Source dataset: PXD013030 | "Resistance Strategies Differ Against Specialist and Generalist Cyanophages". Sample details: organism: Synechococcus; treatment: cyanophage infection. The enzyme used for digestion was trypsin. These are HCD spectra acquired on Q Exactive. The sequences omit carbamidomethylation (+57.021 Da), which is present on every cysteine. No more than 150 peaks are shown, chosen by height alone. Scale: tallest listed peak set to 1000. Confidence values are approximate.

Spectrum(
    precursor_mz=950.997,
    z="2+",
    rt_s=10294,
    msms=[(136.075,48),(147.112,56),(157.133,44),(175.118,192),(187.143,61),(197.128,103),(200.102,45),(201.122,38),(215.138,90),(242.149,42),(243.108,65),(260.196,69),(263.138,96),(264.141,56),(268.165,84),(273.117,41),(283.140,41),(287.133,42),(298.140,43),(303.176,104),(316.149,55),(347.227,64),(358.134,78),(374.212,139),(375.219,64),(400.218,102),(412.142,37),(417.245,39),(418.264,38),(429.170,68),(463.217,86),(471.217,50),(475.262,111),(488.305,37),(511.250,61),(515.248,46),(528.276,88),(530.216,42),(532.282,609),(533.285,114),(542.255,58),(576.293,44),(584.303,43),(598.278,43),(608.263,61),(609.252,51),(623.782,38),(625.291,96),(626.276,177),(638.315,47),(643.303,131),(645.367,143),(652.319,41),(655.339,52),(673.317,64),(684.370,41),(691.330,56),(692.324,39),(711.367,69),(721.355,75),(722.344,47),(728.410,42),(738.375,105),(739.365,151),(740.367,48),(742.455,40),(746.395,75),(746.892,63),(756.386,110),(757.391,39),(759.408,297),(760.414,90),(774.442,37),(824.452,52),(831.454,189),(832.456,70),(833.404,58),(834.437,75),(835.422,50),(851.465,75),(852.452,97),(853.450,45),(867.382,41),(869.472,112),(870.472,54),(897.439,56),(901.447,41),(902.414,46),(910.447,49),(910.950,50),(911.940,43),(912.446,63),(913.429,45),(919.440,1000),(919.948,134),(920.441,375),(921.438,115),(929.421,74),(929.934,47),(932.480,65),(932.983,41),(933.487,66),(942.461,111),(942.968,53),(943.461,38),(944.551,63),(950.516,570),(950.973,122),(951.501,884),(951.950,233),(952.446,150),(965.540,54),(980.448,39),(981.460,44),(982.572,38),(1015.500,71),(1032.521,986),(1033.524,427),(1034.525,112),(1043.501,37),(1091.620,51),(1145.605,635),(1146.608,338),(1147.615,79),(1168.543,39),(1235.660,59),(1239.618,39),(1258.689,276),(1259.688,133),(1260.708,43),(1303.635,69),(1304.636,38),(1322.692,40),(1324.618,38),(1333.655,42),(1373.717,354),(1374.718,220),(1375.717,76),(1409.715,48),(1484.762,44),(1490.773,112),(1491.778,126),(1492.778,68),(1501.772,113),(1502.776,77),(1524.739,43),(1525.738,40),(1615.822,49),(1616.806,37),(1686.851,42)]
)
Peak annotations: 175.118 -> y(1) +R, 303.176 -> y(2) +Q, 374.212 -> y(3) +A, 475.262 -> y(4) +T, 532.282 -> y(5) +G, 645.367 -> y(6) +I, 759.408 -> y(7) +N, 919.440 -> y(8) +C, 1032.521 -> y(9) +L, 1145.605 -> y(10) +L, 1258.689 -> y(11) +L, 1373.717 -> y(12) +D, 1501.772 -> y(13) +Q, 1615.822 -> y(14) +N, 1686.851 -> y(15) +A, 215.138 -> b(2) +LT, 400.218 -> b(4) +AN, 528.276 -> b(5) +Q, 643.303 -> b(6) +D, 756.386 -> b(7) +L, 869.472 -> b(8) +L, 902.414 -> y(8)-NH3, 1015.500 -> y(9)-NH3, 835.422 -> y(15)-NH3^2, 197.128 -> b(2)-H2O, 268.165 -> b(3)-H2O, 511.250 -> b(5)-NH3, 625.291 -> b(6)-H2O, 626.276 -> b(6)-NH3, 738.375 -> b(7)-H2O, 739.365 -> b(7)-NH3, 851.465 -> b(8)-H2O, 1409.715 -> b(13)-NH3, 187.143 -> a(2), 200.102 -> internal AQ, 243.108 -> internal NQ, 287.133 -> internal TAN, 358.134 -> internal NQD, 429.170 -> internal ANQD, 471.217 -> internal NQDL, 375.219 -> y(3) iso1, 533.285 -> y(5) iso1, 740.367 -> b(7)-NH3 iso1, 757.391 -> b(7) iso1, 760.414 -> y(7) iso1, 870.472 -> b(8) iso1, 920.441 -> y(8) iso1, 921.438 -> y(8) iso2, 1033.524 -> y(9) iso1, 1034.525 -> y(9) iso2, 1146.608 -> y(10) iso1, 1147.615 -> y(10) iso2, 1259.688 -> y(11) iso1, 1374.718 -> y(12) iso1, 1375.717 -> y(12) iso2, 1502.776 -> y(13) iso1
First choice: LTANQDLLLCNIGTAQR
Certainty: near certain, 99%
Calculated monoisotopic mass: 1899.9836 Da; Explained intensity: 58%; Cleavages seen: 15 of 16; Observed mass: 1899.979 Da